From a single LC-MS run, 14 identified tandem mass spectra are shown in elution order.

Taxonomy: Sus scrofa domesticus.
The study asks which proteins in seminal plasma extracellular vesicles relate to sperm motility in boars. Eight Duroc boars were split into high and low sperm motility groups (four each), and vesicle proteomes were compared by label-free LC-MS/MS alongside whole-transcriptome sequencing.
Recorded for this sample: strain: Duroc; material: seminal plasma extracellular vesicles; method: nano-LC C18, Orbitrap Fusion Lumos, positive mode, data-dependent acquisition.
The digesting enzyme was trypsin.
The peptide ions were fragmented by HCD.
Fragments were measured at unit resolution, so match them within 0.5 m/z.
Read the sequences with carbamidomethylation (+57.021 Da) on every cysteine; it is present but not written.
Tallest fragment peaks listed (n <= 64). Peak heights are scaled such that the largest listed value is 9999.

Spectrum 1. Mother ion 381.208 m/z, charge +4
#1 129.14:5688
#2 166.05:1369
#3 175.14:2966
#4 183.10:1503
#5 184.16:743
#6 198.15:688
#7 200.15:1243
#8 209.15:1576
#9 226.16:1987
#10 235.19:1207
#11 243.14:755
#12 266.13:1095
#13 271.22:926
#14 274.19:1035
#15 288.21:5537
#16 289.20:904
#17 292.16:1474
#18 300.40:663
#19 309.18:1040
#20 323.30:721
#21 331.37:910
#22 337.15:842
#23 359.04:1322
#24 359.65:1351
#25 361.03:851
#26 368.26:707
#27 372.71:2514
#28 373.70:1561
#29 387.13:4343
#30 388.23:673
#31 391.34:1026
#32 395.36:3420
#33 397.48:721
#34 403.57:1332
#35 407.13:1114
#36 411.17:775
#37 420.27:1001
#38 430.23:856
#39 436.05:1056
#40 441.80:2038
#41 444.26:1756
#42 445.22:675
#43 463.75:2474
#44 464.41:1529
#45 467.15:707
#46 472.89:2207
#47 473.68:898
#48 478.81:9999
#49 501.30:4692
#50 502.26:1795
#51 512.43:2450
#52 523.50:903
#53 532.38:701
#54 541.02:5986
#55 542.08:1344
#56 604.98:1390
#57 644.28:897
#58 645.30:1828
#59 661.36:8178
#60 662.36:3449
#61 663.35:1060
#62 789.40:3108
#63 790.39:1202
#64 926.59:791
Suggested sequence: AQNKGPHKCGGVLR
Match probability: 0.99
What each peak is:
y1	175.14
b2-NH3	183.10
b2	200.15
y2	288.21
y6++	331.37
y3	387.13
y3 iso1	388.23
y7++	395.36
y4	444.26
y4 iso1	445.22
y8++	463.75
y5	501.30
y5 iso1	502.26
y9++	512.43
y10++	541.02
y11++	604.98
y6-NH3	644.28
y6	661.36
y6 iso1	662.36
y7	789.40
y7 iso1	790.39
y8	926.59

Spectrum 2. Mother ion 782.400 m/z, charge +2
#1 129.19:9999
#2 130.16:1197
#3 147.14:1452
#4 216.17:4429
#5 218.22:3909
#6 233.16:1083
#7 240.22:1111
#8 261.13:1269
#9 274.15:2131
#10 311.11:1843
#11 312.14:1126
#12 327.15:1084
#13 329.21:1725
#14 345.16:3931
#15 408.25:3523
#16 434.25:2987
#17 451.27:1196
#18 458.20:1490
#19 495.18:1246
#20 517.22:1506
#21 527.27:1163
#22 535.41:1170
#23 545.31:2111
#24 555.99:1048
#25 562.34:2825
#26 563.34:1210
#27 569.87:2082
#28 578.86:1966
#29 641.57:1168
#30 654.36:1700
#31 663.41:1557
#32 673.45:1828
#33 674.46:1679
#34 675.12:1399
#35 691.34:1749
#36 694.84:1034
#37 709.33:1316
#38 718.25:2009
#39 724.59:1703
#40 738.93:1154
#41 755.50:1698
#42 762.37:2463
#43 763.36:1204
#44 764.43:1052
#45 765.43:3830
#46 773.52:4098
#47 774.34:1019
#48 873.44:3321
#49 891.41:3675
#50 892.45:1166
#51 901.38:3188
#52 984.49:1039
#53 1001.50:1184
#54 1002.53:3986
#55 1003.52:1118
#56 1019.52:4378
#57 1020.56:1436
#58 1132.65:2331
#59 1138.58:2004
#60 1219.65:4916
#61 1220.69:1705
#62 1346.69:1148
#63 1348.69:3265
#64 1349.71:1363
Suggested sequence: SKESLQEAEKSEAK
Match probability: 0.99
What each peak is:
y1-H2O	129.19
y1	147.14
b2	216.17
y2	218.22
b3-H2O	327.15
y3-H2O	329.21
b3	345.16
y4	434.25
a5	517.22
b5-H2O	527.27
b5	545.31
y5	562.34
y5 iso1	563.34
b6	673.45
y12++	675.12
y6	691.34
b13++	709.33
y13++	738.93
y7	762.37
y7 iso1	763.36
precursor-H2O++	773.52
b8	873.44
y8	891.41
y8 iso1	892.45
b9-H2O	984.49
y9-H2O	1001.50
b9	1002.53
b9 iso1	1003.52
y9	1019.52
y9 iso1	1020.56
y10	1132.65
y11	1219.65
y11 iso1	1220.69
b12	1346.69
y12	1348.69
y12 iso1	1349.71

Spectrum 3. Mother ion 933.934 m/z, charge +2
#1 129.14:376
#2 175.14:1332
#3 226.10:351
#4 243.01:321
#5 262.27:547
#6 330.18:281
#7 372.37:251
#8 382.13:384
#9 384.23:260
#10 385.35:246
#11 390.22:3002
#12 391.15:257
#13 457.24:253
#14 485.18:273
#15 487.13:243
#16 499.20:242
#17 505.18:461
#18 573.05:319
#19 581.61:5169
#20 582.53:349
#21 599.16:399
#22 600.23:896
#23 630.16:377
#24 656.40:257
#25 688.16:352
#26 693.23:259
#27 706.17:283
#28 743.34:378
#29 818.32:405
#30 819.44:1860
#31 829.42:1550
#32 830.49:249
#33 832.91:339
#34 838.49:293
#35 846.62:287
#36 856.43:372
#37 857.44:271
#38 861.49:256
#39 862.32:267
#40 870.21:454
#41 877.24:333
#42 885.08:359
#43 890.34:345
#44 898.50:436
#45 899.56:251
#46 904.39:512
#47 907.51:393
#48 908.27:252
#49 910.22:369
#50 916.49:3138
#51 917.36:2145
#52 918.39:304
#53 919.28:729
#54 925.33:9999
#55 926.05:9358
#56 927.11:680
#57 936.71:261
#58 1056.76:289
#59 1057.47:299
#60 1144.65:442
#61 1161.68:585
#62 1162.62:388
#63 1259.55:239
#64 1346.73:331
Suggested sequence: QNSSSSDSGGSIVRDSQR
Match probability: 0.90
What each peak is:
y1	175.14
b2-NH3	226.10
b2	243.01
b3	330.18
y3	390.22
y3 iso1	391.15
y4	505.18
y11++	581.61
b7-H2O	688.16
b7	706.17
y6-NH3	743.34
y7-NH3	856.43
b10-NH3	890.34
b10	907.51
precursor-H2O++	925.33
y10-NH3	1057.47
y11-NH3	1144.65
y11	1161.68
y11 iso1	1162.62
y12-NH3	1259.55
y13-NH3	1346.73

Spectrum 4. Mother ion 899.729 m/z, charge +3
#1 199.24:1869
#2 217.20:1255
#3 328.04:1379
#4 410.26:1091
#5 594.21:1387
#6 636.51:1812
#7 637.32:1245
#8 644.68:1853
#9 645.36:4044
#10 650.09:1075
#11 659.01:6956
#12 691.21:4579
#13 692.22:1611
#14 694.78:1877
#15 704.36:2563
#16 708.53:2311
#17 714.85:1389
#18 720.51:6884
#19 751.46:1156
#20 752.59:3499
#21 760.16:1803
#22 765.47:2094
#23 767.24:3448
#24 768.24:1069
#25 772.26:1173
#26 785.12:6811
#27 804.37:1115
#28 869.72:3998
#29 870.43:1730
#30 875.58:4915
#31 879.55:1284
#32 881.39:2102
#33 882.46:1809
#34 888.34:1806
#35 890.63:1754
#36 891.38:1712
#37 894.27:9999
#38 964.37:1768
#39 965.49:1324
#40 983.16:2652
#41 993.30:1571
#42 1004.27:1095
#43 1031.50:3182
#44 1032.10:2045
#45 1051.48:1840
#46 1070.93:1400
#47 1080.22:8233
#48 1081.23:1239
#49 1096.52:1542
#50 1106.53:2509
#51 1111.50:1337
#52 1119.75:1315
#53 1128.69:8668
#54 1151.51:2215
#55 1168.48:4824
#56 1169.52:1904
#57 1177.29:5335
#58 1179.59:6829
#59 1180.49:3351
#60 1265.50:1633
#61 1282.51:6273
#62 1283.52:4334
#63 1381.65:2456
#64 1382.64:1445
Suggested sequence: FARGGSDLCSQHVNGQTDNFGNCR
Match probability: 0.99
What each peak is:
b18+++	644.68
b12++	659.01
b7 or y12++	691.21
b13++	708.53
y13++	760.16
b14++	765.47
y6	767.24
y6 iso1	768.24
b15-H2O++	785.12
b8	804.37
b9	964.37
b9 iso1	965.49
y8	983.16
y17++	1004.27
b10	1051.48
y9	1111.50
y10-NH3 or a11	1151.51
y10	1168.48
y10 iso1	1169.52
b11	1179.59
b11 iso1	1180.49
y11-NH3	1265.50
y11	1282.51
y11 iso1	1283.52
y12	1381.65
y12 iso1	1382.64

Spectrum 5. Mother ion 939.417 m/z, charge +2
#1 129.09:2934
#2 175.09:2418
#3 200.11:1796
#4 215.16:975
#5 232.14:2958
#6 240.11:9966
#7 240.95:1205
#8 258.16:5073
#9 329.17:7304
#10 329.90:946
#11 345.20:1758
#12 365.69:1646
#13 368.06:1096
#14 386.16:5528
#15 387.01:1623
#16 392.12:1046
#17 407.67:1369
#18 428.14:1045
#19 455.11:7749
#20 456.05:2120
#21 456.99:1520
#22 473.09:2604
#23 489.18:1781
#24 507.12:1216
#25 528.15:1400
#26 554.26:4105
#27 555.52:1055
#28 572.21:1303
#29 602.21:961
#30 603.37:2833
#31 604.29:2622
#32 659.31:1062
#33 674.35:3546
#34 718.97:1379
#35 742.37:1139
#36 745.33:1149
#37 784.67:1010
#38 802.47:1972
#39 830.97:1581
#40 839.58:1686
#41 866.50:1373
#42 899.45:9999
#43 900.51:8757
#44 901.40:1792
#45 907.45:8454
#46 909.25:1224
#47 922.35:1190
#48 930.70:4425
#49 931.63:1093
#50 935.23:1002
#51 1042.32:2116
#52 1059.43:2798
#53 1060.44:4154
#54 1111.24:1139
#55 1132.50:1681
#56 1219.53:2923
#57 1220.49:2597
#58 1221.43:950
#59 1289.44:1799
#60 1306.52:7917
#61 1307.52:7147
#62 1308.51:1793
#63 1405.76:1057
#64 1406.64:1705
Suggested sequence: (ac)-SQAGSVSCCPGAANGSLGR
Match probability: 0.99
What each peak is:
y1	175.09
y2-NH3	215.16
y2	232.14
b2-H2O	240.11
b2	258.16
b3	329.17
y3	345.20
b4-H2O	368.06
b4	386.16
b4 iso1	387.01
b5-H2O	455.11
b5-H2O iso1	456.05
b5	473.09
y5	489.18
b6-H2O	554.26
b6	572.21
y6	603.37
b7	659.31
y7	674.35
y8	745.33
y9	802.47
y10	899.45
precursor-H2O++	930.70
y11	1059.43
y12	1219.53
y12 iso1	1220.49
y13	1306.52
y13 iso1	1307.52
y14	1405.76

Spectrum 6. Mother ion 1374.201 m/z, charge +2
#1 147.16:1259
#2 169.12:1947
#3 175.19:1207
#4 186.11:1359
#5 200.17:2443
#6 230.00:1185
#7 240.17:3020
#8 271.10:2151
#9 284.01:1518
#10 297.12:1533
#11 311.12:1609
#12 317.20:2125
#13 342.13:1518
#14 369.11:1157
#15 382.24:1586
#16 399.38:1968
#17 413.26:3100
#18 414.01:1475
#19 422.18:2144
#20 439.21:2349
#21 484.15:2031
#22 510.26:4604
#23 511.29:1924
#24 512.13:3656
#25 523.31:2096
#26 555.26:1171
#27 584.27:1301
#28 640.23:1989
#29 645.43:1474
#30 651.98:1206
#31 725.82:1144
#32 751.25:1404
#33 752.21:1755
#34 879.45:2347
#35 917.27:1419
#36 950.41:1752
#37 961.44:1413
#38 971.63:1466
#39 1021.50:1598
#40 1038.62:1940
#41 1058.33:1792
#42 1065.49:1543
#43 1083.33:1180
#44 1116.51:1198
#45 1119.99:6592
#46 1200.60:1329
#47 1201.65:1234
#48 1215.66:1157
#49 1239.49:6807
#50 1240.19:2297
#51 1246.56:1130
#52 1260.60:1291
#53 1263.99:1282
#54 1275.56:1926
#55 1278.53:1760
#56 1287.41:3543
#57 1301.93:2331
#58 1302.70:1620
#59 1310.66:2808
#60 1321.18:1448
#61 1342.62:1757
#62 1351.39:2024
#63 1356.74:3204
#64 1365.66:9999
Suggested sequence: AQAPAAPADEVKPAETPAANSDQTVAVK
Match probability: 0.90
What each peak is:
y1	147.16
b2	200.17
b3	271.10
y3	317.20
b5-NH3	422.18
b5	439.21
b6	510.26
b6 iso1	511.29
y6	645.43
y9	961.44
b11	1021.50
y22++	1119.99
y12	1200.60
y12 iso1	1201.65
y25++	1239.49
b13	1246.56
precursor-H2O++	1365.66

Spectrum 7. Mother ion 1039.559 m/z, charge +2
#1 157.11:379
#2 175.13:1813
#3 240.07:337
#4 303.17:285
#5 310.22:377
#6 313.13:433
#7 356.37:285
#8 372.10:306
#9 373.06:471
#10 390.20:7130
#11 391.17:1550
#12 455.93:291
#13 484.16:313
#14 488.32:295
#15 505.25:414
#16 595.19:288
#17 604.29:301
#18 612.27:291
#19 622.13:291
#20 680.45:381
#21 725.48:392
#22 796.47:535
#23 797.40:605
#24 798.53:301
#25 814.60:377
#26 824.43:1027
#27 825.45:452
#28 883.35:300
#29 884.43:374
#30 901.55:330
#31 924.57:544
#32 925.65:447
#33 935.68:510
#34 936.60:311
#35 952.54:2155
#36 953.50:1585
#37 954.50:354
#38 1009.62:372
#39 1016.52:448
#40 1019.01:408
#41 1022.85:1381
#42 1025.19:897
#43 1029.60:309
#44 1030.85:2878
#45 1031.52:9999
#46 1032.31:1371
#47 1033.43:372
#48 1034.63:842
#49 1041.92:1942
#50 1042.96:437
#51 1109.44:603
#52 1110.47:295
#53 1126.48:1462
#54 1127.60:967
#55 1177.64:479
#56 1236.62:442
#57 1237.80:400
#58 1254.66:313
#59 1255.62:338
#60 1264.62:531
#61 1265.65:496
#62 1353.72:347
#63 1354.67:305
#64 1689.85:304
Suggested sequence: RQAQQIVQPQSPLVDSQR
Match probability: 0.99
What each peak is:
y1-H2O	157.11
y1	175.13
y2	303.17
y3-H2O	372.10
y3	390.20
y3 iso1	391.17
b4	484.16
y4	505.25
b5-NH3	595.19
y5	604.29
b5	612.27
b6	725.48
y7-NH3	797.40
y7-NH3 iso1	798.53
b7	824.43
b7 iso1	825.45
y8-NH3	884.43
y8	901.55
a8	924.57
b8	952.54
b8 iso1	953.50
y9	1029.60
precursor-H2O++	1030.85
y10	1126.48
y10 iso1	1127.60
b10	1177.64
y11-H2O	1236.62
y11-H2O iso1	1237.80
y11	1254.66
b11	1264.62
b11 iso1	1265.65
y12	1353.72
y12 iso1	1354.67

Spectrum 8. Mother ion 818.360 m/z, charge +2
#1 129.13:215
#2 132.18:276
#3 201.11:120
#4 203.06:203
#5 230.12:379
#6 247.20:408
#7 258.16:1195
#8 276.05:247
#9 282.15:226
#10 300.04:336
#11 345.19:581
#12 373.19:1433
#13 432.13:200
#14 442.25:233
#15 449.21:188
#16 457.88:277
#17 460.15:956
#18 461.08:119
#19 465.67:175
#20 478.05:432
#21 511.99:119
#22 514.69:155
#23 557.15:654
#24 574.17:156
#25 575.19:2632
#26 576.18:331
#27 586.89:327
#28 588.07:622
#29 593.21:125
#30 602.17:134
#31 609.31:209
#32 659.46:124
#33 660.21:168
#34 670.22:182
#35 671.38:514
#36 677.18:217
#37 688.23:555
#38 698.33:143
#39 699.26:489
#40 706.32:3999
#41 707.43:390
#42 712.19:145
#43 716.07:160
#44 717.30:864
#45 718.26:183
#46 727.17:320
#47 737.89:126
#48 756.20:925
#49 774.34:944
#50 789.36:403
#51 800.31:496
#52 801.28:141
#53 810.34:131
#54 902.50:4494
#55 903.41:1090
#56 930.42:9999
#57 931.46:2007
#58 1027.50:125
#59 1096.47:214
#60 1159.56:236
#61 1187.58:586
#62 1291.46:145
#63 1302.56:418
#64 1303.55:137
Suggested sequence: STRPCGSALPCDSDL
Match probability: 0.99
What each peak is:
y1	132.18
y2-NH3	230.12
y2	247.20
b3	345.19
b4	442.25
y4	449.21
y5	609.31
y6-H2O	688.23
y6	706.32
y6 iso1	707.43
a8	789.36
b8-NH3	800.31
a9	902.50
b9	930.42
b9 iso1	931.46
b10	1027.50
a11	1159.56
b11	1187.58
b12	1302.56
b12 iso1	1303.55

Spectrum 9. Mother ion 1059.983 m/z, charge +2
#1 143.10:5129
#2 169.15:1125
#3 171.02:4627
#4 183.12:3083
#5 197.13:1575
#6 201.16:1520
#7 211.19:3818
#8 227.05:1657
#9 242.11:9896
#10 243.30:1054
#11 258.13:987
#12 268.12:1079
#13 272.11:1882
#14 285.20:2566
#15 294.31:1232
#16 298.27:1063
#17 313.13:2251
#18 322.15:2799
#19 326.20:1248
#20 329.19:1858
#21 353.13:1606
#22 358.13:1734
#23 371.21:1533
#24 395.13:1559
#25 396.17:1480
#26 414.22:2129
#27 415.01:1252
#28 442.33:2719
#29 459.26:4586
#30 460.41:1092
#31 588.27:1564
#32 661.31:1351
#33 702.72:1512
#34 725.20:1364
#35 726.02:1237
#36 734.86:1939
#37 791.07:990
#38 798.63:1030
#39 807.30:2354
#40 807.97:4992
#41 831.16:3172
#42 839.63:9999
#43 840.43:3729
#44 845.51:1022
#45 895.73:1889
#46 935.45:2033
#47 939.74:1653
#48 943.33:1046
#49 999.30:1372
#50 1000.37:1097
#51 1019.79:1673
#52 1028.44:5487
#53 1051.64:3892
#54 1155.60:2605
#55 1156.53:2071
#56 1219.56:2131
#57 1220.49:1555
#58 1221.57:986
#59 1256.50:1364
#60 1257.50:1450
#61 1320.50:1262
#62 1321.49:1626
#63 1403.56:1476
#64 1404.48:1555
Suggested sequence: GIAAEPLFTGYCNHEHRM(ox)
Match probability: 0.98
What each peak is:
a2	143.10
b2	171.02
b3	242.11
a4	285.20
b4	313.13
y2	322.15
a5	414.22
b5	442.33
y3	459.26
y3 iso1	460.41
y4	588.27
y5	725.20
y12++	791.07
b15++	831.16
y13++ or y6	839.63
y15++ or b10-H2O	939.74
y7	999.30
y7 iso1	1000.37
y9	1219.56
y9 iso1	1220.49
y10	1320.50

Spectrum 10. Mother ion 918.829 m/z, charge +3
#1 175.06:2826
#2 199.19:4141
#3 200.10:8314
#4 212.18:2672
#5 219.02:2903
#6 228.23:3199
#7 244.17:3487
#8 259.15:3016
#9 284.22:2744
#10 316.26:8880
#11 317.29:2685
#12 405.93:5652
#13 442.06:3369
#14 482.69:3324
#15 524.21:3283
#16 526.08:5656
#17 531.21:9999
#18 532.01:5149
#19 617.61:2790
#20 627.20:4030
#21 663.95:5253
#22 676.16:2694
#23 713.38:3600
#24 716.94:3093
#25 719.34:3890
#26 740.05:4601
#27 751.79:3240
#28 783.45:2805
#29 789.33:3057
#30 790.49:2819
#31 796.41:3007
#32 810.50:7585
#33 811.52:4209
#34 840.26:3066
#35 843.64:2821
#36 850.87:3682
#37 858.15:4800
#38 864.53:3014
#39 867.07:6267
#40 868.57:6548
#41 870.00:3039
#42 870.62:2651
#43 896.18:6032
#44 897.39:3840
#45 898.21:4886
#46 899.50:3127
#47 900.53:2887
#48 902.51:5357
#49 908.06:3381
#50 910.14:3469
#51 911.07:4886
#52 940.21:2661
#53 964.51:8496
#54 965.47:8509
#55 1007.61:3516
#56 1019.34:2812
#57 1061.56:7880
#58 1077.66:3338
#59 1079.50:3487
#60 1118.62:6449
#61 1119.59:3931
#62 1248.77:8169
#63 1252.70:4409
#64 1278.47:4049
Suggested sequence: AKVADRLPNLSSPSAEGPPGPPSGTVPR
Match probability: 0.90
What each peak is:
y1	175.06
b2	200.10
y7	713.38
b14++	719.34
y16++	751.79
y8	810.50
y8 iso1	811.52
b18++	896.18
y10	964.51
b9	965.47
y11	1061.56
y12	1118.62
y12 iso1	1119.59
b12	1252.70
y26++	1278.47

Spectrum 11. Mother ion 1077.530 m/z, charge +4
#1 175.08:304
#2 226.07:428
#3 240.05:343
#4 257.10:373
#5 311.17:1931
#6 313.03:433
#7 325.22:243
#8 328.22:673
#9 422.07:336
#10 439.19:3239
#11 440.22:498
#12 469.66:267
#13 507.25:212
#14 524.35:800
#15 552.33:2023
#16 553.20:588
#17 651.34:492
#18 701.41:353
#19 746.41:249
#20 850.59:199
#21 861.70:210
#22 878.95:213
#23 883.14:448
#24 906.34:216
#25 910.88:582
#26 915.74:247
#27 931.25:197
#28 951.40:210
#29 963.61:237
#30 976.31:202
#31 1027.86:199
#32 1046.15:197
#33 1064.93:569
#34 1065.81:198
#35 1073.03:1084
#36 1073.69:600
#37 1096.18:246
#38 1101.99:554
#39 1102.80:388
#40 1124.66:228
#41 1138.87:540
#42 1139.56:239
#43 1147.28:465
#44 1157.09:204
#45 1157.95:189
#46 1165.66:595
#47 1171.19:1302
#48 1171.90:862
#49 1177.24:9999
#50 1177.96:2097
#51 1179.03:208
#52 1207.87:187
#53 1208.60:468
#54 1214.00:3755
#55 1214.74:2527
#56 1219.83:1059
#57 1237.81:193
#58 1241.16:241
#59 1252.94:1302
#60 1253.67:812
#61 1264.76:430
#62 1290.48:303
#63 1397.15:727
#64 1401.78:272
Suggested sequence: (pyro)-QAQQIVQPQSPLVDSQRKPGCYDNGKHYQINQQWER
Match probability: 0.90
What each peak is:
y1	175.08
b3	311.17
b4	439.19
b4 iso1	440.22
a5	524.35
b5	552.33
b5 iso1	553.20
b6	651.34
y5	746.41
y18++	1147.28
y29-H2O+++	1171.19
y29+++	1177.24
y30-H2O+++ or y30-NH3+++	1214.00
y30+++	1219.83
y31+++	1252.94
y9	1264.76
y10	1401.78

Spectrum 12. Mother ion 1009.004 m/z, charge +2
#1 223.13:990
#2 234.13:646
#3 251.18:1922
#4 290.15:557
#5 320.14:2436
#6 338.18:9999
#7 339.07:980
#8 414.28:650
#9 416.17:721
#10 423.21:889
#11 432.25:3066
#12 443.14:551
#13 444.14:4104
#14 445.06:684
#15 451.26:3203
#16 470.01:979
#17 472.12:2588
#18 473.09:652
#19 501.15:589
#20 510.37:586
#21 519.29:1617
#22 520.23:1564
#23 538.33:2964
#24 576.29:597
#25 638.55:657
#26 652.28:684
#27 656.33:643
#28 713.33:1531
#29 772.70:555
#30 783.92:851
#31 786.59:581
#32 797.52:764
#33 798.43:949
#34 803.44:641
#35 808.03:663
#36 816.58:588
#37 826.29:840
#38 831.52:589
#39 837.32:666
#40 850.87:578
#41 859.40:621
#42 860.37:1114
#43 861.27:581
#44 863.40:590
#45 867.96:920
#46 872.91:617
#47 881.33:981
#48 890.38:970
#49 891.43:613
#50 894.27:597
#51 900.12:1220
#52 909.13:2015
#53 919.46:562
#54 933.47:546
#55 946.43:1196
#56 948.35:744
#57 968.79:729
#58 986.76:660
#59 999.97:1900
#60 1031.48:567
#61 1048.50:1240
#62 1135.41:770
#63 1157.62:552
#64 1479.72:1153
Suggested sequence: SLHLSPNNFFFGHSPTSK
Match probability: 0.99
What each peak is:
y2	234.13
b3-H2O	320.14
b3	338.18
y4-H2O	414.28
a4	423.21
y4	432.25
b4	451.26
a5	510.37
y5	519.29
b5	538.33
y6	656.33
y7	713.33
y14++	783.92
y8	860.37
y8 iso1	861.27
b8	863.40
y16-H2O++	900.12
y16++	909.13
precursor-H2O++	999.97
b10	1157.62
y13	1479.72

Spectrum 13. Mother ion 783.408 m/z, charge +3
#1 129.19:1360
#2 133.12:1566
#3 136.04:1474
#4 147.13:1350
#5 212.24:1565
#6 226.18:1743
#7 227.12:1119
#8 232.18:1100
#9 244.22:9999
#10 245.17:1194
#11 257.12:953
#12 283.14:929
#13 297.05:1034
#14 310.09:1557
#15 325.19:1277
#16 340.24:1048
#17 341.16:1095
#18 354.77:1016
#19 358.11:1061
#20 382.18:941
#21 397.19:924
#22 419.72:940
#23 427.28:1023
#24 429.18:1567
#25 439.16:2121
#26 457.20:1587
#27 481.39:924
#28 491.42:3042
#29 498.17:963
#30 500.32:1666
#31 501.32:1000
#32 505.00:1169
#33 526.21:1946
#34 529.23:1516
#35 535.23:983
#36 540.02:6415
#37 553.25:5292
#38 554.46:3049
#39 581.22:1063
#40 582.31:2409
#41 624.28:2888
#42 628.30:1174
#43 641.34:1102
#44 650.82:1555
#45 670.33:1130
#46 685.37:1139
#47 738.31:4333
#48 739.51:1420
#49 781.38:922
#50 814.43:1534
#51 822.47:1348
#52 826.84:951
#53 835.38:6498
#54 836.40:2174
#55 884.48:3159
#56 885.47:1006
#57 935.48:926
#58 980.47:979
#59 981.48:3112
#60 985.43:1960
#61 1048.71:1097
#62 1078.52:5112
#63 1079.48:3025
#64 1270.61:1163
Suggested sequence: ATAGGVPNIGFVGEPPPYAPPDPK
Match probability: 0.99
What each peak is:
immonium Y	136.04
y1	147.13
b3-H2O or y2-H2O	226.18
y2	244.22
b4-H2O	283.14
b5-H2O	340.24
b5	358.11
a6	429.18
b6-H2O or y4-NH3	439.16
b6	457.20
y9++	491.42
y5-H2O	535.23
y10++	540.02
y5	553.25
y6	624.28
b9	781.38
y8	884.48
y8 iso1	885.47
y9	981.48
b11	985.43
y10	1078.52
y10 iso1	1079.48
b14	1270.61

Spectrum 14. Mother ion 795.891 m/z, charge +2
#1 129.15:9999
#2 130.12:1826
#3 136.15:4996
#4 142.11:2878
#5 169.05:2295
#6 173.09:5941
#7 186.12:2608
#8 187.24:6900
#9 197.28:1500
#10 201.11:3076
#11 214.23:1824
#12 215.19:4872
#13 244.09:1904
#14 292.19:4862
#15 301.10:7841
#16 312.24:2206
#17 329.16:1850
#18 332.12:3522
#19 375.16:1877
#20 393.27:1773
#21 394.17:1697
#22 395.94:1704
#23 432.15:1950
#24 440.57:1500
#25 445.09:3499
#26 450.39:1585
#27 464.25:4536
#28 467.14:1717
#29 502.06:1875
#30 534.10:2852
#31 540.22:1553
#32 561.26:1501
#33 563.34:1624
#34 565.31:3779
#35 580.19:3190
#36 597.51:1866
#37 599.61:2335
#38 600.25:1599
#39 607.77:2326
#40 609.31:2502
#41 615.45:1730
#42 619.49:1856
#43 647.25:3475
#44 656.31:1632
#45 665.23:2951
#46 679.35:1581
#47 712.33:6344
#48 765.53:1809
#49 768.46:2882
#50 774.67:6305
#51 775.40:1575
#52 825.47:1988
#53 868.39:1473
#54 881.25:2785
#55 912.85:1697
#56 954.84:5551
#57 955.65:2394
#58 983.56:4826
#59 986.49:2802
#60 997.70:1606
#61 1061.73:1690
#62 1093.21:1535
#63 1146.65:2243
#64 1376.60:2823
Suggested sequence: LTDDYGTIFTYGPK
Match probability: 0.99
What each peak is:
y1-H2O	129.15
immonium Y	136.15
a2	187.24
b2	215.19
y2	244.09
y3	301.10
b3-H2O	312.24
b4	445.09
y4	464.25
y5	565.31
a5	580.19
b6-H2O	647.25
b6	665.23
y6	712.33
y7	825.47
y9	983.56
y10	1146.65
y12	1376.60